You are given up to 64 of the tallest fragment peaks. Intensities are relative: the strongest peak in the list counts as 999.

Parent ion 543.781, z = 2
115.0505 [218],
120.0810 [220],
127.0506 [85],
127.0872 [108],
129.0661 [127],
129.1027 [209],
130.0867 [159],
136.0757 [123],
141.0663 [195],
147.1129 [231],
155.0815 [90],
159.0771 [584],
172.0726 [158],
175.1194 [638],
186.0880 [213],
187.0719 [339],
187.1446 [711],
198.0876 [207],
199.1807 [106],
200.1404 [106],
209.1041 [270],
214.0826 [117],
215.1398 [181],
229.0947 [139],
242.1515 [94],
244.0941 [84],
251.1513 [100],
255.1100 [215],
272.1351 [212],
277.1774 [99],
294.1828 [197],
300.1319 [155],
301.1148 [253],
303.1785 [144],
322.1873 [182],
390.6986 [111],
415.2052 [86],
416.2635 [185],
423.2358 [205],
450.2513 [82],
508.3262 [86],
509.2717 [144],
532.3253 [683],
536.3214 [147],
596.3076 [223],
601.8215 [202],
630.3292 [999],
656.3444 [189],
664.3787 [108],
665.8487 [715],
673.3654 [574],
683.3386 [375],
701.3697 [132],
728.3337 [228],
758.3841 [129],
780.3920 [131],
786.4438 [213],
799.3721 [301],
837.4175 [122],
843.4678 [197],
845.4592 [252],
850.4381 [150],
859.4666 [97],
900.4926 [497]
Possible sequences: {"DAGGLQELQR": "99%"}
PTMs: none; Molecular formula: C44H75N15O17; Bond coverage: 7 of 9; Protein match: BRO1 domain-containing protein (A0A8R1WH06); Taxon: Bombyx mori
Ions assigned:
115.0505 [218] n/a,
120.0810 [220] n/a,
127.0506 [85] n/a,
127.0872 [108] n/a,
129.0661 [127] n/a,
129.1027 [209] n/a,
130.0867 [159] n/a,
136.0757 [123] n/a,
141.0663 [195] n/a,
147.1129 [231] n/a,
155.0815 [90] n/a,
159.0771 [584] a2+,
172.0726 [158] n/a,
175.1194 [638] y1+,
186.0880 [213] AGG internal,
187.0719 [339] b2+,
187.1446 [711] n/a,
198.0876 [207] n/a,
199.1807 [106] n/a,
200.1404 [106] n/a,
209.1041 [270] n/a,
214.0826 [117] n/a,
215.1398 [181] n/a,
229.0947 [139] n/a,
242.1515 [94] n/a,
244.0941 [84] b3+,
251.1513 [100] n/a,
255.1100 [215] n/a,
272.1351 [212] n/a,
277.1774 [99] n/a,
294.1828 [197] n/a,
300.1319 [155] n/a,
301.1148 [253] b4+,
303.1785 [144] y2+,
322.1873 [182] n/a,
390.6986 [111] n/a,
415.2052 [86] n/a,
416.2635 [185] y3+,
423.2358 [205] n/a,
450.2513 [82] n/a,
508.3262 [86] n/a,
509.2717 [144] n/a,
532.3253 [683] n/a,
536.3214 [147] n/a,
596.3076 [223] n/a,
601.8215 [202] n/a,
630.3292 [999] n/a,
656.3444 [189] y5-NH3+,
664.3787 [108] n/a,
665.8487 [715] n/a,
673.3654 [574] y5+,
683.3386 [375] n/a,
701.3697 [132] n/a,
728.3337 [228] n/a,
758.3841 [129] n/a,
780.3920 [131] n/a,
786.4438 [213] y6+,
799.3721 [301] n/a,
837.4175 [122] n/a,
843.4678 [197] y7+,
845.4592 [252] n/a,
850.4381 [150] n/a,
859.4666 [97] n/a,
900.4926 [497] y8+
Further peaks fit a co-eluting peptide: TLAHLQEGPSSGSAFK/3 at m/z 543.94, with y1+ at 147.1129, b2+ at 215.1398, y2+ at 294.1828, b4+ at 423.2358, y5+ at 509.2717, b5+ at 536.3214, y6+ at 596.3076, b6+ at 664.3787, y7+ at 683.3386, y8+ at 780.3920, y9+ at 837.4175

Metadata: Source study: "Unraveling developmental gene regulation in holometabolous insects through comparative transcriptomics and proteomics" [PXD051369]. Organism of origin: Bombyx mori. The peptides come from proteins digested with trypsin. Mass spectrometer Orbitrap Exploris 480, fragmentation HCD.